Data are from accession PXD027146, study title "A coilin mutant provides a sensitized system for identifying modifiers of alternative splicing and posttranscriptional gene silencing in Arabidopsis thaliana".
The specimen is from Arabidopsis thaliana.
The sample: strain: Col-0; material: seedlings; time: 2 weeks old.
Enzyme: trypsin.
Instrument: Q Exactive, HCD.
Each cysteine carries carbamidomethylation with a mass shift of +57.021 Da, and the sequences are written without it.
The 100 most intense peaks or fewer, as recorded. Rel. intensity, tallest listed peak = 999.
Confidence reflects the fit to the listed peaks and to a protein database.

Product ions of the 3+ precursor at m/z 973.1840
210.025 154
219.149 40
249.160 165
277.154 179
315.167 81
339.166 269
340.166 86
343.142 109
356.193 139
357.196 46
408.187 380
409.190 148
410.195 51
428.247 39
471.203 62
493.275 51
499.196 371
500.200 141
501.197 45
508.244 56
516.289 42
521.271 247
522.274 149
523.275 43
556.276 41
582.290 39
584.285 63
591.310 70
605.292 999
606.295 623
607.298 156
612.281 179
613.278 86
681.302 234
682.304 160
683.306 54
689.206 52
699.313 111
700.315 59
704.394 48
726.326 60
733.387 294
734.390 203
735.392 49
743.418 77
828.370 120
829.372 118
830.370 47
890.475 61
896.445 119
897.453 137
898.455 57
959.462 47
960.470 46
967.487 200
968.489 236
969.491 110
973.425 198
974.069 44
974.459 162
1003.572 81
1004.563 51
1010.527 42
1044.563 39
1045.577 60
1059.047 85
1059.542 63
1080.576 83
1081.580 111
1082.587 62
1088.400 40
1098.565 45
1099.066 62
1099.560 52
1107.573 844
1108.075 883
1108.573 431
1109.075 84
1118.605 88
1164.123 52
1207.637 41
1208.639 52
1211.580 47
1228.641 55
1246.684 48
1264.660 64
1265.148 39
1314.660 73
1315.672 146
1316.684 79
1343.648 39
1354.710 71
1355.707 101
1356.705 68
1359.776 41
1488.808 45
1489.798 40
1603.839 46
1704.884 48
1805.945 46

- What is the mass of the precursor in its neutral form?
  From (m/z − 1.00728) × 3 we get 2916.530 Da.

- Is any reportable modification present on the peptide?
  Modifications to report: none.

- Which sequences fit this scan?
  IYISNLPPDVTTDELKDLFGGIGQVGR (confidence 99%)

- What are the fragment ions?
  y5: 516.29
y8: 743.42
y9: 890.48
y10: 1003.57
y11: 1118.61
y12: 1246.68
y13: 1359.78
y14: 1488.81
y15: 1603.84
y16: 1704.88
y17: 1805.95
y19++: 1010.53
y20++: 1059.05
y21++: 1107.57
y22++: 1164.12
y24++: 1264.66
b2: 277.15
b5: 591.31
b6: 704.39
y21-H2O++: 1098.57
a2: 249.16
p-NH3+++: 967.49
internal ISN: 315.17
internal ISNL: 428.25
y20++ 13C: 1059.54
y21-H2O++ 13C: 1099.07
y21-H2O++ 13C2: 1099.56
y21++ 13C: 1108.08
y21++ 13C2: 1108.57
y21++ 13C3: 1109.08
Apparently also in the isolation window: QVQCISFIAYKPPSFTG (2+), giving b3 356.19, y5 508.24, y6 605.29, y7 733.39, y8 896.45, y10 1080.58